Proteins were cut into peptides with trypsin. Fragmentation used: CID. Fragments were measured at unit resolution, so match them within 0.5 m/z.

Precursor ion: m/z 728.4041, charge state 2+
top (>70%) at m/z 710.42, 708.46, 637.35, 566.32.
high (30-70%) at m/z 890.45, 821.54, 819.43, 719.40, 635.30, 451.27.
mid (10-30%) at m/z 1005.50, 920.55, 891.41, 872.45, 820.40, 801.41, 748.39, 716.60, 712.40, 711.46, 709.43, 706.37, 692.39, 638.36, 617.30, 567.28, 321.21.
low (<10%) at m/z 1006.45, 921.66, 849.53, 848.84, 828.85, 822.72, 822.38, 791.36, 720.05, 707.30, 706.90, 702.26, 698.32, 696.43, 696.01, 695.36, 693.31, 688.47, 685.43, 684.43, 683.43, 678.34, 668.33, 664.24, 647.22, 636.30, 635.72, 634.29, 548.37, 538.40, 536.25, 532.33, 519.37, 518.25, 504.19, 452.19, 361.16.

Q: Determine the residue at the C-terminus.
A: That is lysine (K).

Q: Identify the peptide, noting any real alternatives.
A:
1) SGDLYVLAADK[TMTpro] (firm)

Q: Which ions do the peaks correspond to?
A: 451.27 y_1; 452.19 y_1 iso1; 518.25 b_5-18; 536.25 b_5; 548.37 y_2-18; 566.32 y_2; 567.28 y_2 iso1; 617.30 b_6-18; 635.30 b_6; 637.35 y_3; 638.36 y_3 iso1; 708.46 y_4; 709.43 y_4 iso1; 719.40 p-18^2; 748.39 b_7; 801.41 b_8-18; 819.43 b_8; 820.40 b_8 iso1; 821.54 y_5; 822.38 y_5 iso1; 872.45 b_9-18; 890.45 b_9; 891.41 b_9 iso1; 920.55 y_6; 921.66 y_6 iso1; 1005.50 b_10; 1006.45 b_10 iso1

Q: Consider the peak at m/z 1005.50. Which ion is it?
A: mz=1005.50; ion=b_10; description=the first 10 residues (SGDLYVLAAD), charge 1+